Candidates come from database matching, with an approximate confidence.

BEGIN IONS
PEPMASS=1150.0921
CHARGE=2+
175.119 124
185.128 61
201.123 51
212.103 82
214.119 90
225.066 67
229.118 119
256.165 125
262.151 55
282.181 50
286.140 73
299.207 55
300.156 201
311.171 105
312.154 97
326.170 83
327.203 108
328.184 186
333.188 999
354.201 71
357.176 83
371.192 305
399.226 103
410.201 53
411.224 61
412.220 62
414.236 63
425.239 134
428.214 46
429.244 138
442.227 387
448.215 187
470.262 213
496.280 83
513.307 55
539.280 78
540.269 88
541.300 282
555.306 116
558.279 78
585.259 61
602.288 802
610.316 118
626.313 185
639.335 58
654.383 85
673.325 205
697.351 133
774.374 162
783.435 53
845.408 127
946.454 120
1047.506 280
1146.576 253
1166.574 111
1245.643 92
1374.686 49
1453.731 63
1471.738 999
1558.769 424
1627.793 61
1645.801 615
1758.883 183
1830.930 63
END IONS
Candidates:
1. VDLAAALSSPEVVTTATAPGN(deam)ASR, probability 99%
Elemental formula: C97H163N27O37
Calculated mass: 2298.1703 Da
Share of listed intensity explained: 75%
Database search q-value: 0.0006
Source protein: Proteasomal ubiquitin receptor ADRM1 homolog (LOC118278435, A0A9R0DI13)
Residues: 300-323
Protein's organism: Spodoptera frugiperda
Precursor neutral mass: 2298.170 Da
Annotation:
175.119	y1
185.128	internal LA
201.123	internal LS
214.119	internal AAA
229.118	internal DL
256.165	internal LAA
262.151	y2
300.156	internal DLA
326.170	internal PEV
327.203	internal LAAA
328.184	b3
333.188	y3
371.192	internal DLAA
399.226	b4
425.239	internal PEVV
448.215	y4
470.262	b5
541.300	b6
585.259	y6-NH3
602.288	y6
654.383	b7
673.325	y7
774.374	y8
845.408	y9
946.454	y10
1047.506	y11
1146.576	y12
1245.643	y13
1374.686	y14
1453.731	y15-H2O
1471.738	y15
1558.769	y16
1627.793	y17-H2O
1645.801	y17
1758.883	y18

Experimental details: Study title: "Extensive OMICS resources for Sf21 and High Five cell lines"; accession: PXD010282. The study's record names Spodoptera frugiperda and Trichoplusia ni. The sample: strain: Sf21; material: cells; extract: tryptic peptides, high pH reversed-phase prefractionated; method: MaxQuant Andromeda peak list, HCD FTMS. The enzyme used for digestion was trypsin. Multiply charged fragments may be listed at their singly charged m/z, since the data were charge-deconvoluted.